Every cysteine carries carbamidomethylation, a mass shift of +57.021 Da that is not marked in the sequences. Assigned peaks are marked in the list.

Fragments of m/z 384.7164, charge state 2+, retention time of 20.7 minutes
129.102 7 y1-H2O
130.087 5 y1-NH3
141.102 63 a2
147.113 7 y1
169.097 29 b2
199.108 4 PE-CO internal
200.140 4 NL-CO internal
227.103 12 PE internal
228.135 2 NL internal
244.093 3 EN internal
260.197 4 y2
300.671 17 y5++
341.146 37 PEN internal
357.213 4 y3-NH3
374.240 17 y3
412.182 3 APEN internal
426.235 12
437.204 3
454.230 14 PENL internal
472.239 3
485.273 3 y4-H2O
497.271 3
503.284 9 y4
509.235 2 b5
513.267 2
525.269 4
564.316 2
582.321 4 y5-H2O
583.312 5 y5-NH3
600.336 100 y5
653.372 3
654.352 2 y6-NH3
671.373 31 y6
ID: PAPENLK (confident, 99%)
Modified residues: none | Error: +0.6 ppm | Matched intensity: 92% | Backbone bonds with an ion: 6 of 6 | Precursor neutral mass: 767.418 Da | Residues the ladder does not order: none

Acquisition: Taxon: Homo sapiens. Enzyme used for proteolysis: trypsin. The technique used to fragment the peptides was HCD.